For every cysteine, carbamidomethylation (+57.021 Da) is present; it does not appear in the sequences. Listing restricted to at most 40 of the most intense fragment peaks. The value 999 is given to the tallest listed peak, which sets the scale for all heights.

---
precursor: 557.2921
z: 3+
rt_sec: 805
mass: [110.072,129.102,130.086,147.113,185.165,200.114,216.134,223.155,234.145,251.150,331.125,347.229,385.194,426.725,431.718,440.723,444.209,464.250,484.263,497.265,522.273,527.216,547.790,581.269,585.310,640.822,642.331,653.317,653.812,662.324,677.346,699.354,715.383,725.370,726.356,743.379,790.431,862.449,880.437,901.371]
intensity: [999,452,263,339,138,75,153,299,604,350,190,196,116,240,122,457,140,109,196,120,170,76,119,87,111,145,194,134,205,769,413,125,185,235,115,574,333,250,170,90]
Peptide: (carb)-RGQVTGTHLTNDISK - 75%; none of these - 25%
Observed mass: 1668.854 Da
Matched peaks: 110.072 [immonium H]; 129.102 [y1-H2O]; 130.086 [y1-NH3]; 147.113 [y1]; 200.114 [b1]; 216.134 [y2-H2O]; 223.155 [internal-HL-CO]; 234.145 [y2]; 251.150 [internal-HL]; 331.125 [internal-TND]; 347.229 [y3]; 385.194 [b3]; 431.718 [b8-H2O++]; 440.723 [b8++]; 444.209 [internal-LTND]; 464.250 [y8++]; 484.263 [b4]; 497.265 [b9++]; 547.790 [b10++]; 585.310 [b5]; 642.331 [b6]; 653.317 [b12-H2O++]; 653.812 [b12-NH3++]; 662.324 [b12++]; 677.346 [y6]; 715.383 [a7]; 725.370 [b7-H2O]; 726.356 [b7-NH3]; 743.379 [b7]; 790.431 [y7]; 880.437 [b8]

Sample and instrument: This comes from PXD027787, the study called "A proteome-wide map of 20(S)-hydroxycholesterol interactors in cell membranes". Sample organism: Mus musculus. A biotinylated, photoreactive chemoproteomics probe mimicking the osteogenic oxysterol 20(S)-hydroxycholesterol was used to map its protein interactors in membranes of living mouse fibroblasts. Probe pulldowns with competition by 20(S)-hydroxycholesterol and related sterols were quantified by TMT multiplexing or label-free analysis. Sample conditions: strain: NIH3T3; material: cell lysate; extract: biotinylated 20(S)-hydroxycholesterol probe pulldown. Protein cleavage by trypsin. Fragmentation was carried out by HCD.